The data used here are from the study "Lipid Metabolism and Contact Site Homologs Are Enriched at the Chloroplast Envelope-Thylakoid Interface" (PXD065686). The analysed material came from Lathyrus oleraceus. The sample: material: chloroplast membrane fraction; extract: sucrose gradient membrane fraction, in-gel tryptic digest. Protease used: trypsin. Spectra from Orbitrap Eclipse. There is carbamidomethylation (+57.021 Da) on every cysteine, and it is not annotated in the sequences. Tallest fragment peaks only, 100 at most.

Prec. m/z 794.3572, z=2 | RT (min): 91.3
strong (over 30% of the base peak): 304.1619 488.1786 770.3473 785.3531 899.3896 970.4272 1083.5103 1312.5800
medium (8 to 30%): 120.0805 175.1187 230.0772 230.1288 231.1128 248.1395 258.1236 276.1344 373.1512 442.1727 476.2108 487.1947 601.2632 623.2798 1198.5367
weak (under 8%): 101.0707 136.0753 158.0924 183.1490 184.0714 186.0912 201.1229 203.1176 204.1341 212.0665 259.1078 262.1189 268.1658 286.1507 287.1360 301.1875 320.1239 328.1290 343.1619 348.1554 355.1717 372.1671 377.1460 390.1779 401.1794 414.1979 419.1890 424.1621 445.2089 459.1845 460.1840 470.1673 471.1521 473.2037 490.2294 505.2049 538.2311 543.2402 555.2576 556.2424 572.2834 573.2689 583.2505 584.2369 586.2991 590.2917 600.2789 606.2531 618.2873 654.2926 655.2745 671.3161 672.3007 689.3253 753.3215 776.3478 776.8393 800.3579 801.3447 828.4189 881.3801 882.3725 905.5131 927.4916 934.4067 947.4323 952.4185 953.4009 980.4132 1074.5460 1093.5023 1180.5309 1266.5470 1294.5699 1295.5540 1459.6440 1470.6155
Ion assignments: 175.1187 -> y1 +R, 304.1619 -> y2 +E, 419.1890 -> y3 +D, 476.2108 -> y4 +G, 623.2798 -> y5 +F, 770.3473 -> y6 +F, 899.3896 -> y7 +E, 970.4272 -> y8 +A, 1083.5103 -> y9 +L, 1198.5367 -> y10 +D, 1312.5800 -> y11 +N, 1459.6440 -> y12 +F, 276.1344 -> b2 +QF, 390.1779 -> b3 +N, 505.2049 -> b4 +D, 618.2873 -> b5 +L, 689.3253 -> b6 +A, 158.0924 -> y1-NH3, 286.1507 -> y2-H2O, 287.1360 -> y2-NH3, 401.1794 -> y3-H2O, 459.1845 -> y4-NH3, 606.2531 -> y5-NH3, 753.3215 -> y6-NH3, 881.3801 -> y7-H2O, 952.4185 -> y8-H2O, 953.4009 -> y8-NH3, 1180.5309 -> y10-H2O, 1294.5699 -> y11-H2O, 1295.5540 -> y11-NH3, 258.1236 -> b2-H2O, 259.1078 -> b2-NH3, 372.1671 -> b3-H2O, 373.1512 -> b3-NH3, 487.1947 -> b4-H2O, 488.1786 -> b4-NH3, 600.2789 -> b5-H2O, 601.2632 -> b5-NH3, 671.3161 -> b6-H2O, 672.3007 -> b6-NH3, 800.3579 -> b7-H2O, 801.3447 -> b7-NH3, 947.4323 -> b8-H2O, 1266.5470 -> b11-H2O, 101.0707 -> a1, 248.1395 -> a2, 590.2917 -> a5, 785.3531 -> parent-H2O++, 230.0772 -> int ND, 262.1189 -> int FN, 320.1239 -> int FGD, 343.1619 -> int NDL, 348.1554 -> int AEF, 377.1460 -> int FND, 414.1979 -> int NDLA, 490.2294 -> int FNDL, 120.0805 -> imm F
Matches:
  QFNDLAEFFGDER - 99%
Chemical formula: C71H98N18O24; Calculated monoisotopic mass: 1586.7001 Da; Share of listed intensity explained: 82%; Cleavages seen: 12 of 12; Precursor neutral mass: 1586.700 Da; Order taken from the database: none